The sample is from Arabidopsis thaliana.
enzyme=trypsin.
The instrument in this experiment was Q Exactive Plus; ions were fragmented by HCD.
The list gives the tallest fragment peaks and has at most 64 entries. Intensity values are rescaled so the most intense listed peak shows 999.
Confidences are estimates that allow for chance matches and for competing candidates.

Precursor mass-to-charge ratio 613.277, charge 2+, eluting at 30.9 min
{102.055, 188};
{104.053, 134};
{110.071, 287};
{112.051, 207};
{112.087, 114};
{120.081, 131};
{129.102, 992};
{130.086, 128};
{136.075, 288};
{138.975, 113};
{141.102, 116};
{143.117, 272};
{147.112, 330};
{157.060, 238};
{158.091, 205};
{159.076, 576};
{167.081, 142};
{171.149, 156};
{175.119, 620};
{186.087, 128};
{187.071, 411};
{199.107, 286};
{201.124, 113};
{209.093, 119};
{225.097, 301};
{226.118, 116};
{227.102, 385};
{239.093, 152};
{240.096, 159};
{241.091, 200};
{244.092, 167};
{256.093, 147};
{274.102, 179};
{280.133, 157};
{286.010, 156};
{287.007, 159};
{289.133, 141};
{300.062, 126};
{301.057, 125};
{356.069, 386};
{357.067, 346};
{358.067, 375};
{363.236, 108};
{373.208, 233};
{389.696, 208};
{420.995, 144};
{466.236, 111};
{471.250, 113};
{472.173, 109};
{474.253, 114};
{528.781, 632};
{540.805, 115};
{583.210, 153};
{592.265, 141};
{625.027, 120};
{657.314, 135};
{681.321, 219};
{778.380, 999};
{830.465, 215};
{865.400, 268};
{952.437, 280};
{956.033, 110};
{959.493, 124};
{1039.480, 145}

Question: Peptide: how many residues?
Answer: A total of 11 residues.

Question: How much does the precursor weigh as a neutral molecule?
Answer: Using (m/z − 1.00728) × 2, the mass is 1224.539 Da.

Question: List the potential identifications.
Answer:
- DASSSPSQYQR: firm

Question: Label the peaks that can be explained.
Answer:
  778.380 y6
  175.119 y1
  159.076 a2
  187.071 b2
  136.075 immonium Y
  952.437 y8
  865.400 y7
  681.321 y5
  389.696 y6²⁺
  158.091 y1-NH3
  274.102 b3
  256.093 b3-H2O
  1039.480 y9
  112.087 immonium R-NH3
  466.236 y3

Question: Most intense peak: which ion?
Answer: The signal at m/z 778.380 corresponds to y6, namely the last 6 residues (PSQYQR), charge 1+.